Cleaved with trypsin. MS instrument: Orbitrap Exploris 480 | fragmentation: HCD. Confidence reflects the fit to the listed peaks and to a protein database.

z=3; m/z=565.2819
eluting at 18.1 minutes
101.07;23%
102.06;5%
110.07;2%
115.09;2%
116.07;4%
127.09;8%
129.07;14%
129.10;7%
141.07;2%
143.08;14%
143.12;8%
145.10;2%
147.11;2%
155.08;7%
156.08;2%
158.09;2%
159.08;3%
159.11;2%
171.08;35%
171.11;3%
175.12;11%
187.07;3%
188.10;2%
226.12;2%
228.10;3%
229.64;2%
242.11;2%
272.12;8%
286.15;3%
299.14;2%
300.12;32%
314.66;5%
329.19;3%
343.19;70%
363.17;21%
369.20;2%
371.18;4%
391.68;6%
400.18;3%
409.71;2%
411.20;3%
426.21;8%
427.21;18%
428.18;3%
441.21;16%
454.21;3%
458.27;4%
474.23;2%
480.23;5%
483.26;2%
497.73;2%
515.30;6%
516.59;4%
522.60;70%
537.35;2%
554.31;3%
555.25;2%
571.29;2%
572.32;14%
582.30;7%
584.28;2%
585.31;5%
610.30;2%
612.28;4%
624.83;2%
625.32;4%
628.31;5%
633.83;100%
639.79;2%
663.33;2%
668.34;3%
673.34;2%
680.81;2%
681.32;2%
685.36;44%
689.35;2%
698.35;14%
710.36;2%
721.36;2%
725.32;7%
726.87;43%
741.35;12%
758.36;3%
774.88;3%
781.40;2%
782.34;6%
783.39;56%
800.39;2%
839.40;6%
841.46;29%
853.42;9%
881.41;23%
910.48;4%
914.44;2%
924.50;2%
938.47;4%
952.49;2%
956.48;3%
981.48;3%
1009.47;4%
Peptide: GAP[+15.9949]GEPGRDGVP[+15.9949]GGP[+15.9949]GIR (75%)
Precursor neutral mass: 1692.824 Da
Peaks accounted for: {"633.83": "y13^2+", "522.60": "y16^3+", "343.19": "y7^2+", "783.39": "y16^2+", "685.36": "y7", "726.87": "y15^2+", "171.08": "P[+15.9949]G internal", "300.12": "P[+15.9949]GE internal", "841.46": "y9", "101.07": "a2", "572.32": "y6", "143.08": "P[+15.9949]G-CO internal", "698.35": "y14^2+", "129.07": "b2", "175.12": "y1", "127.09": "PG-CO internal", "272.12": "DGV internal", "426.21": "PGRD internal", "143.12": "GI-CO internal", "582.30": "PGRDGV internal", "155.08": "PG internal", "515.30": "y5", "102.06": "Imm-E", "585.31": "y12^2+", "458.27": "y4", "625.32": "y13-NH3^2+", "1009.47": "b11", "938.47": "y10-H2O", "187.07": "GE internal", "228.10": "P[+15.9949]GG internal", "956.48": "y10", "171.11": "GI internal", "400.18": "a5", "981.48": "a11", "668.34": "y7-NH3", "428.18": "b5", "159.08": "GE-CO internal", "774.88": "y16-NH3^2+", "242.11": "b3", "689.35": "y14-H2O^2+", "624.83": "y13-H2O^2+", "299.14": "b4", "610.30": "P[+15.9949]GEPGR internal", "229.64": "y4^2+", "158.09": "y1-NH3"}